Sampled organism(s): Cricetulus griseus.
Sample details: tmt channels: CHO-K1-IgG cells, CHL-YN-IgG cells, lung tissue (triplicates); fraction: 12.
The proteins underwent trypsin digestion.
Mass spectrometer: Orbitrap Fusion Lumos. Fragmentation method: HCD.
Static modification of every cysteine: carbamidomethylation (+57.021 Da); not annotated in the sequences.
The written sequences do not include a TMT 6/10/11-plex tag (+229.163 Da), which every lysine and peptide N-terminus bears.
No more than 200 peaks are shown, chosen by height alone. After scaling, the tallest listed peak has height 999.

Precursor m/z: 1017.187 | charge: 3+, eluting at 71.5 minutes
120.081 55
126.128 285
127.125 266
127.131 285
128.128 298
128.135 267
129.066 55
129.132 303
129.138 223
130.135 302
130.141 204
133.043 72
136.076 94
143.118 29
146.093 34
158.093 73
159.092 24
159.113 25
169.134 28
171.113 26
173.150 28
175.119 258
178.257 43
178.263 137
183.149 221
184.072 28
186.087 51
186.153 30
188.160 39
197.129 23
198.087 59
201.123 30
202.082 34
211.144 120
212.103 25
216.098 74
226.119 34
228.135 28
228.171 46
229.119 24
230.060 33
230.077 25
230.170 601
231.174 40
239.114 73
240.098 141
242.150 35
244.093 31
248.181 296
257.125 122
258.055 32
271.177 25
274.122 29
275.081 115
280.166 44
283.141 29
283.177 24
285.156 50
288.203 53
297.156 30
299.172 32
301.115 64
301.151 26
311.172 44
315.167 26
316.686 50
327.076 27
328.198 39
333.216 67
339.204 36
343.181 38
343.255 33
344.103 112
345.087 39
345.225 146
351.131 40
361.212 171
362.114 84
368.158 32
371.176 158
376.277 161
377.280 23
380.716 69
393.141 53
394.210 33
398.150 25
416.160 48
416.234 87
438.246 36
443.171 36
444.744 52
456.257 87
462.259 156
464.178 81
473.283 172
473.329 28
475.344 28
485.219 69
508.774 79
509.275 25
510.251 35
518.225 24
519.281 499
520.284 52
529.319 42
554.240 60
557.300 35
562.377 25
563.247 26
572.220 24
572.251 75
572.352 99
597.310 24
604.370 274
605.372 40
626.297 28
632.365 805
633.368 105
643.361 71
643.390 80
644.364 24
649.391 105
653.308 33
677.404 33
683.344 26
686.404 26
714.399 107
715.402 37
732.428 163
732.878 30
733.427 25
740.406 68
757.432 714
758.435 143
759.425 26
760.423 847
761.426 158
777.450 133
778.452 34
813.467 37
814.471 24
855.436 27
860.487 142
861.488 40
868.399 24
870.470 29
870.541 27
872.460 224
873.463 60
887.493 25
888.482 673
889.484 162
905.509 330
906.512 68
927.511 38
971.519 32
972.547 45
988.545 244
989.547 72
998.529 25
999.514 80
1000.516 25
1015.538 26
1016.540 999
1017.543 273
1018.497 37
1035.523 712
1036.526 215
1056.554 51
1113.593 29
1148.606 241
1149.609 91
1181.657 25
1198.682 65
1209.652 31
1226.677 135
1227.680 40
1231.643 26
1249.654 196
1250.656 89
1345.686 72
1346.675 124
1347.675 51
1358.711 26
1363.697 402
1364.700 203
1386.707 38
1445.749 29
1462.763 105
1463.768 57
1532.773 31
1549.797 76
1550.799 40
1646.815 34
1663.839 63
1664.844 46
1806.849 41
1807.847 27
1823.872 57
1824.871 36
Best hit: MTGLQQQPLCNSVNTIYDNAVQGLR - 0.99
Modified residues: only the fixed ones | Monoisotopic mass: 3048.5324 Da | Intensity explained: 73% | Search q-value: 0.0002 | Measured neutral mass: 3048.539 Da | Residues whose order the peaks leave open: Q7-P8
Annotated peaks: reporter ion 126.128, reporter ion 127.125, reporter ion 127.131, reporter ion 128.128, reporter ion 128.135, reporter ion 129.132, reporter ion 129.138, reporter ion 130.135, reporter ion 130.141, immonium C(cam) 133.043, immonium Y 136.076, int. GL-CO 143.118, y1-NH3 158.093, int. GL 171.113, y1 175.119, int. PL-CO 183.149, int. NS-H2O 184.072, int. NA 186.087, int. NT-H2O 198.087, int. NS 202.082, int. PL 211.144, int. NT 216.098, int. QP 226.119, int. VQ 228.135, int. DN 230.077, intact tag 230.170, intact tag iso1 231.174, int. LQ 242.150, int. QQ 257.125, y2-NH3 271.177, int. LC 274.122, int. CN 275.081, int. NSV-H2O 283.141, int. NAV 285.156, y2 288.203, int. VNT-H2O 297.156, int. GLQ 299.172, int. DNA 301.115, int. NSV 301.151, int. VNT 315.167, y3-NH3 328.198, a1 333.216, int. QPL 339.204, int. CNS-H2O 344.103, y3 345.225, b1 361.212, int. CNS 362.114, int. PLC 371.176, int. YDN 393.141, y4-NH3 456.257, b2 462.259, int. YDNA 464.178, y4 473.283, int. PLCN 485.219, b3 519.281, b3 iso1 520.284, int. PLCNS 572.251, y5 572.352, a4 604.370, a4 iso1 605.372, b4 632.365, b4 iso1 633.368, y6 643.390, a5 732.428, a5 iso1 733.427, y7-NH3 740.406, y7 757.432, y7 iso1 758.435, b5 760.423, b5 iso1 761.426, y8-NH3 855.436, a6 860.487, a6 iso1 861.488, b6-H2O 870.470, y8 872.460, y8 iso1 873.463, b6 888.482, b6 iso1 889.484, b7-H2O 998.529, b7-NH3 999.514, b7-NH3 iso1 1000.516, y9 1035.523, y9 iso1 1036.526, b8 1113.593, y10 1148.606, y10 iso1 1149.609, a9 1198.682, b9-NH3 1209.652, b9 1226.677, b9 iso1 1227.680, y11-H2O 1231.643, y11 1249.654, y11 iso1 1250.656, y12-H2O 1345.686, y12-NH3 1346.675, y12-NH3 iso1 1347.675, a10 1358.711, y12 1363.697, y12 iso1 1364.700, b10 1386.707, y13-NH3 1445.749, y13 1462.763, y13 iso1 1463.768, y14-NH3 1532.773, y14 1549.797, y14 iso1 1550.799, y15-NH3 1646.815, y15 1663.839, y15 iso1 1664.844, y16-NH3 1806.849, y16-NH3 iso1 1807.847, y16 1823.872, y16 iso1 1824.871